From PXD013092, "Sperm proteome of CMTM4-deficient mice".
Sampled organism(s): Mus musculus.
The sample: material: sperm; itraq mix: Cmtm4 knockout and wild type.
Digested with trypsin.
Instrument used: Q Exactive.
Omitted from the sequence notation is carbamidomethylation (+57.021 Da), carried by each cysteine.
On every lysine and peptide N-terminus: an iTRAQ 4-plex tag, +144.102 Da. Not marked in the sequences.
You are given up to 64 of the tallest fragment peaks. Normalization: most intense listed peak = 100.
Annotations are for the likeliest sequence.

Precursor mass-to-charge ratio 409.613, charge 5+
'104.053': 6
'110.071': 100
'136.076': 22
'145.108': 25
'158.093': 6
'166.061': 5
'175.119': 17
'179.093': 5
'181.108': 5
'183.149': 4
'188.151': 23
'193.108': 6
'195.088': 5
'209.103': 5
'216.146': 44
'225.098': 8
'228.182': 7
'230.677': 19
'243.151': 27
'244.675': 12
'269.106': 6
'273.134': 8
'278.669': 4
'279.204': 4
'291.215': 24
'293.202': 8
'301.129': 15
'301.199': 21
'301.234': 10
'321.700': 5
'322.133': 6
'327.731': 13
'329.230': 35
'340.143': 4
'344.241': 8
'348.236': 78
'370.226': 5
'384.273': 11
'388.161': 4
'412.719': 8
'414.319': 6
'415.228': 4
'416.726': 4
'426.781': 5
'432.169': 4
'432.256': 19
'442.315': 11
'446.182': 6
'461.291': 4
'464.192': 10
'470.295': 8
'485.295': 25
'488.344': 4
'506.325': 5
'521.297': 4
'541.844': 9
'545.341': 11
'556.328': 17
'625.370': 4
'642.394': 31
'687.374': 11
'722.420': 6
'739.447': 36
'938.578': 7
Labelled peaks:
| m/z | ion |
|---|---|
| 291.215 | y1 +K |
| 348.236 | y2 +G |
| 485.295 | y3 +H |
| 243.151 | y3(2+) |
| 556.328 | y4 +A |
| 278.669 | y4(2+) |
| 687.374 | y5 +M |
| 412.719 | y6(2+) +H |
| 216.146 | b1 +A |
| 329.230 | b2 +L |
| 442.315 | b3 +L |
| 188.151 | a1 |
| 301.234 | a2 |
| 414.319 | a3 |
| 181.108 | internal AH-CO |
| 195.088 | internal HG |
| 209.103 | internal AH |
| 225.098 | internal SH |
| 269.106 | internal HM |
| 273.134 | internal HY-CO |
| 301.129 | internal HY |
| 340.143 | internal HMA |
| 388.161 | internal SHY |
| 432.169 | internal YHM |
| 464.192 | internal HYY |
| 104.053 | M immonium |
| 110.071 | H immonium |
| 136.076 | Y immonium |
| 145.108 | whole tag |
Top candidate: ALLNNSHYYHMAHGK (prob. 99%)
Mods: only the fixed ones
Molecular formula: C86[13C]6H138N26[15N]2O23S
Explained intensity: 62%
Source protein: Dihydrolipoyl dehydrogenase, mitochondrial (Dld, O08749)
Taxon: Mus musculus
Measured neutral mass: 2043.029 Da